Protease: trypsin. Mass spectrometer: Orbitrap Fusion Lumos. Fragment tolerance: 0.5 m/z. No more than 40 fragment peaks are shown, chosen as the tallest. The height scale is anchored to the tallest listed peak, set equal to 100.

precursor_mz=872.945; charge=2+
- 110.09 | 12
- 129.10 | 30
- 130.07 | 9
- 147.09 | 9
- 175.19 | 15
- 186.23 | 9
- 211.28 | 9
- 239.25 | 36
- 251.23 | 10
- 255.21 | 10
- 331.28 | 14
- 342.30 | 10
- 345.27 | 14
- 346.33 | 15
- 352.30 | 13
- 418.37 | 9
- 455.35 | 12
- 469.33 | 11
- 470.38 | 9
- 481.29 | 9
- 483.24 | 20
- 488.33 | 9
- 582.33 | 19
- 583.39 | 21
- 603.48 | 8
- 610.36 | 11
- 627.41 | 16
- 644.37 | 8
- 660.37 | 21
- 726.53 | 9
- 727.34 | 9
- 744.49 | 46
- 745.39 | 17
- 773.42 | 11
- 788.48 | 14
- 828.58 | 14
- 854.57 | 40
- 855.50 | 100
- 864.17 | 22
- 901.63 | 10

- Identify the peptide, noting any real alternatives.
  THLDDYVIGQEQAKK
P(correct): 99%

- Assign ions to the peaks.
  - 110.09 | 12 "immonium H"
- 129.10 | 30 "?"
- 130.07 | 9 "?"
- 147.09 | 9 "y(1)"
- 175.19 | 15 "?"
- 186.23 | 9 "?"
- 211.28 | 9 "a(2)"
- 239.25 | 36 "b(2)"
- 251.23 | 10 "?"
- 255.21 | 10 "?"
- 331.28 | 14 "?"
- 342.30 | 10 "?"
- 345.27 | 14 "?"
- 346.33 | 15 "y(3)"
- 352.30 | 13 "b(3)"
- 418.37 | 9 "?"
- 455.35 | 12 "?"
- 469.33 | 11 "?"
- 470.38 | 9 "?"
- 481.29 | 9 "?"
- 483.24 | 20 "?"
- 488.33 | 9 "?"
- 582.33 | 19 "b(5)"
- 583.39 | 21 "?"
- 603.48 | 8 "y(5)"
- 610.36 | 11 "?"
- 627.41 | 16 "?"
- 644.37 | 8 "?"
- 660.37 | 21 "?"
- 726.53 | 9 "?"
- 727.34 | 9 "b(6)-H2O"
- 744.49 | 46 "?"
- 745.39 | 17 "b(6)"
- 773.42 | 11 "?"
- 788.48 | 14 "y(7)"
- 828.58 | 14 "?"
- 854.57 | 40 "?"
- 855.50 | 100 "?"
- 864.17 | 22 "parent-H2O 2+"
- 901.63 | 10 "y(8)"